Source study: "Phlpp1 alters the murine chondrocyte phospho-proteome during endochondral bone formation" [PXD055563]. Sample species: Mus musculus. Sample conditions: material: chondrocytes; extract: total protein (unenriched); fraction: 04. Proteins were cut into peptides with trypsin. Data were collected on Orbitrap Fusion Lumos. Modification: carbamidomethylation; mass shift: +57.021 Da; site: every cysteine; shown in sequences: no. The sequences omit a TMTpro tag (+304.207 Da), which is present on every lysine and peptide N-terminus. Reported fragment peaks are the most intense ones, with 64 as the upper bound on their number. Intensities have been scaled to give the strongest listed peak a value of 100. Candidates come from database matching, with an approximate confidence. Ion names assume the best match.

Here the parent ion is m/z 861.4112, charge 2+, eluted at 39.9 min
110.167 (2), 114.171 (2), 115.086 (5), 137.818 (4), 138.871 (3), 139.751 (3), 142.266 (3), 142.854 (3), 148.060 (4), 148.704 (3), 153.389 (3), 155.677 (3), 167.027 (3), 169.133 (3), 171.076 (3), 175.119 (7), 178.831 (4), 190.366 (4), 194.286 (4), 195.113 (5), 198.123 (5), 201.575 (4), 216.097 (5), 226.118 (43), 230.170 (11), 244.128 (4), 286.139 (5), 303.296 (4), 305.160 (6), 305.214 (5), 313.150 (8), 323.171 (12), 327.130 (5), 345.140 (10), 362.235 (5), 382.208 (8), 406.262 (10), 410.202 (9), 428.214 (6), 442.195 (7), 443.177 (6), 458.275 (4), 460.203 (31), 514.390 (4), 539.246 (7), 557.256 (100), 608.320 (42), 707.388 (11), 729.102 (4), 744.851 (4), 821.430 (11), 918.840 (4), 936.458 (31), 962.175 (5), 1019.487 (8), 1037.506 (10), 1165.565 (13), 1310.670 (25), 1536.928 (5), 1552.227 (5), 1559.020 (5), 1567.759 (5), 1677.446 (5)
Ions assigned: y5 at 557.256 | int QP at 226.118 | b3 at 608.320 | b6 at 936.458 | y4 at 460.203 | b8 at 1165.565 | int QPP at 323.171 | b4 at 707.388 | b5 at 821.430 | y3-H2O at 345.140 | b7 at 1037.506 | b1 at 406.262 | int PPQS at 410.202 | int PQS at 313.150 | b7-H2O at 1019.487 | y4-H2O at 442.195 | y5-H2O at 539.246 | y4-NH3 at 443.177 | whole tag at 305.214 | int QS at 216.097 | int PP at 195.113 | int QP-CO at 198.123 | y1 at 148.060
Top candidate: TSDVNDTQPPQSE (confident)
PTMs: only the fixed ones
Molecular formula: C64[13C]7H113N17[15N]2O30
Precursor mass error: +0.1 ppm
Share of listed intensity explained: 67%